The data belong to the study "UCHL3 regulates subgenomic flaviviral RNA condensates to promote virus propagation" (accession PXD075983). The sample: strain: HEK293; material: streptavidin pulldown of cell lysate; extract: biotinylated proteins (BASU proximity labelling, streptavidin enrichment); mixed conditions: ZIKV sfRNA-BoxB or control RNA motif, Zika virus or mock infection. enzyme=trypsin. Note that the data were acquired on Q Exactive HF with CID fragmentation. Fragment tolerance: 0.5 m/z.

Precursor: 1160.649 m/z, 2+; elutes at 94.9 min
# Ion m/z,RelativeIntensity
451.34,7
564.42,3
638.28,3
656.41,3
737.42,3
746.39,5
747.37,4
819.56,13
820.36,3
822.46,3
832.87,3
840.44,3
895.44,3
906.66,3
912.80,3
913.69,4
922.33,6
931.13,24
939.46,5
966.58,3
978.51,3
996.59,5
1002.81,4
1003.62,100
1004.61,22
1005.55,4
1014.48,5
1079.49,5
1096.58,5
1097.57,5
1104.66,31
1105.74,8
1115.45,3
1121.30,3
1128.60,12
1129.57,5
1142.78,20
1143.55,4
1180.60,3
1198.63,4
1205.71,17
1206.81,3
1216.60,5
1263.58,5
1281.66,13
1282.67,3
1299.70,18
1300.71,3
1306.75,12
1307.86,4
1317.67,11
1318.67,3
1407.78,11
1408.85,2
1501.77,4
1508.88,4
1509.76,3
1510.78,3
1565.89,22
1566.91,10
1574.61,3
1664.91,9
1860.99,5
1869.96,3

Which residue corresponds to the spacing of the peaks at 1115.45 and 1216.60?
The distance between the peaks is 101.15, which fits the residue mass of threonine (T), 101.05.

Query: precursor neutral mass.
The m/z less the proton mass (1.00728), all multiplied by 2, is 2319.283 Da.

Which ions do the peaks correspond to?
451.34: y1 +K[TMTpro], 564.42: y2 +I, 819.56: y5 +PSA, 906.66: y6 +S, 1003.62: y7 +P, 1104.66: y8 +T, 1205.71: y9 +T, 1306.75: y10 +T, 1407.78: y11 +T, 1508.88: y12 +T, 1565.89: y13 +G, 1664.91: y14 +V, 1860.99: y16 +PV, 931.13: y16^2+, 966.58: y17^2+ +A, 656.41: b7, 1014.48: b11, 1115.45: b12 +T, 1216.60: b13 +T, 1317.67: b14 +T, 1501.77: b16 +PS, 1869.96: b20, 638.28: b7-18, 737.42: b8-18, 895.44: b10-18, 996.59: b11-18, 1097.57: b12-18, 1198.63: b13-18, 1299.70: b14-18, 820.36: y5 M+1, 1004.61: y7 M+1, 1105.74: y8 M+1, 1206.81: y9 M+1, 1307.86: y10 M+1, 1318.67: b14 M+1, 1408.85: y11 M+1, 1509.76: y12 M+1, 1566.91: y13 M+1

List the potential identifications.
TSSLAPVVGTTTTTPSPSAIK[TMTpro]
Posterior probability: 99%

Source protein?
Proline-rich protein PRCC (PRCC, Q92733), residues 226 to 246.